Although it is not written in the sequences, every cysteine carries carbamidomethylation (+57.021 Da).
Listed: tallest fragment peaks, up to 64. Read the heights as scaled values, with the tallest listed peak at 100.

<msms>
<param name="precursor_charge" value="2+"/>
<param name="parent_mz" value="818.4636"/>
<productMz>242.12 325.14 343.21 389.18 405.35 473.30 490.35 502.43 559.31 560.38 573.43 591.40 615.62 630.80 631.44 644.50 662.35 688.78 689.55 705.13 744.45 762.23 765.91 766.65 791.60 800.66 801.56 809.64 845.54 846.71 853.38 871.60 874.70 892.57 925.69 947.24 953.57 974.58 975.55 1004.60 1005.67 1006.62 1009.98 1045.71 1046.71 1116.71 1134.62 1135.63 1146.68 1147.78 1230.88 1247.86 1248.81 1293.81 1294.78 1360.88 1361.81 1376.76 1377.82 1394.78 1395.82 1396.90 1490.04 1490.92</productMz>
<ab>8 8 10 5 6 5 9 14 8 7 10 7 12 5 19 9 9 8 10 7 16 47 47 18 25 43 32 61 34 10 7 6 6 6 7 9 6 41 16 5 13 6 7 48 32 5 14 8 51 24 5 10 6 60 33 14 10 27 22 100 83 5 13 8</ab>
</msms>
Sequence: LKTFTAETLELLEK
Estimated probability: 0.99
Intensity explained: 75% | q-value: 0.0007
Fragment assignments: 242.12: b(2), 325.14: b(3)-H2O, 343.21: b(3), 389.18: y(3), 473.30: b(4)-NH3, 490.35: b(4), 502.43: y(4), 573.43: b(5)-H2O, 591.40: b(5), 631.44: y(5), 644.50: b(6)-H2O, 662.35: b(6), 744.45: y(6), 762.23: y(13)++, 791.60: b(7), 809.64: precursor-H2O++, 845.54: y(7), 846.71: y(7) isotope, 892.57: b(8), 974.58: y(8), 975.55: y(8) isotope, 1005.67: b(9), 1006.62: b(9) isotope, 1045.71: y(9), 1046.71: y(9) isotope, 1116.71: b(10)-H2O, 1134.62: b(10), 1135.63: b(10) isotope, 1146.68: y(10), 1147.78: y(10) isotope, 1247.86: b(11), 1248.81: b(11) isotope, 1293.81: y(11), 1294.78: y(11) isotope, 1360.88: b(12), 1361.81: b(12) isotope, 1376.76: y(12)-H2O, 1394.78: y(12), 1395.82: y(12) isotope

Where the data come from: The sample under study is from Staphylococcus aureus subsp. aureus str. Newman. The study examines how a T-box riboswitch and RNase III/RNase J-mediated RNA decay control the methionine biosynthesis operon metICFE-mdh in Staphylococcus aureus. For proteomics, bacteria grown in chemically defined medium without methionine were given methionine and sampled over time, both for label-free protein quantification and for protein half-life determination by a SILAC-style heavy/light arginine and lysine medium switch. Sample details: strain: Newman; material: cells; medium: chemically defined medium without methionine; treatment: methionine addition after methionine deprivation; dose: 10 mM methionine. Protease used: trypsin. Fragment m/z values are accurate only to about 0.5.